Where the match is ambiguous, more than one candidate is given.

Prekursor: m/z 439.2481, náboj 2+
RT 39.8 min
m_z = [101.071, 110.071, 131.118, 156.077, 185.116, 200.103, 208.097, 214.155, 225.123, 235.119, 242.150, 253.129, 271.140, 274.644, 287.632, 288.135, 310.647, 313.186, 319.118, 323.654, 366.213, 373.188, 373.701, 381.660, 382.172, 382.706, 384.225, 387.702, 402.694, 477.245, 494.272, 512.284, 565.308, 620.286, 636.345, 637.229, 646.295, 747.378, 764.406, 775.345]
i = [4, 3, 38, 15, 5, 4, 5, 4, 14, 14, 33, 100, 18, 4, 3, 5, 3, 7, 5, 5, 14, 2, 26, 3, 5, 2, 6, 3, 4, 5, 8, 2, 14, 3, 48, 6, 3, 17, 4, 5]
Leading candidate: LQAAQLPH (prob. 0.99)
Chemical formula: C39H64N12O11; Calculated mass: 876.4818 Da; Protein match: Macrosialin (CD68, P34810); Position in protein: 297-304; Organism: Homo sapiens; Precursor neutral mass: 876.482 Da; Stretches of unproven order: none
Ions assigned: 156.077 = y1+, 253.129 = y2+, 366.213 = y3+, 494.272 = y4+, 565.308 = y5+, 636.345 = y6+, 764.406 = y7+, 382.706 = y7++, 242.150 = b2+, 313.186 = b3+, 384.225 = b4+, 512.284 = b5+, 235.119 = y2-H2O+, 477.245 = y4-NH3+, 274.644 = y5-NH3++, 747.378 = y7-NH3+, 225.123 = b2-NH3+, 214.155 = a2+, 200.103 = int(QA), 271.140 = int(QAA), 101.071 = imm. Q, 110.071 = imm. H

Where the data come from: Sample: Homo sapiens. The method of fragmentation was HCD.